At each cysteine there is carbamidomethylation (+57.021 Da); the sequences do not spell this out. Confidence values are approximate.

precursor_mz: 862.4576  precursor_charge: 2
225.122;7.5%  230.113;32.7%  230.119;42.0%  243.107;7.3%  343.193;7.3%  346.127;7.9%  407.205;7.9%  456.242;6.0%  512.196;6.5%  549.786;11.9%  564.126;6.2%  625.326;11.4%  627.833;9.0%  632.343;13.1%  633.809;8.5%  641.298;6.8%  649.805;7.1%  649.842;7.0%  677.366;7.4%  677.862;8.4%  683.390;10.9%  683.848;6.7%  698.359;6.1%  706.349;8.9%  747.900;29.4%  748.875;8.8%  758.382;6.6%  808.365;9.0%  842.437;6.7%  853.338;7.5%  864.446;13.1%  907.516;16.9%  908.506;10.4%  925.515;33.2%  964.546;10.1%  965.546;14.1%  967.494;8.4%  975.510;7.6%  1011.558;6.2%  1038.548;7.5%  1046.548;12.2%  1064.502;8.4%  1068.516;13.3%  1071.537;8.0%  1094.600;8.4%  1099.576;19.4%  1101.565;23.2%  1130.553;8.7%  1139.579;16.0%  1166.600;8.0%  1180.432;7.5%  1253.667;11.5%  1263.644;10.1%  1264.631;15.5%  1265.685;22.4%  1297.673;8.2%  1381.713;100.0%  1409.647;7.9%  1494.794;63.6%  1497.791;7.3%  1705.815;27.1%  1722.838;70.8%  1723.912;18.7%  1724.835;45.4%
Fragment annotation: nothing assigned
Possible identities: not identified
Precursor neutral mass: 1722.901 Da

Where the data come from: Species in the dataset: Saccharomyces cerevisiae and Escherichia coli str. K-12 substr. W3110. The peptides result from digestion with trypsin. Instrument = Bruker Daltonics timsTOF series.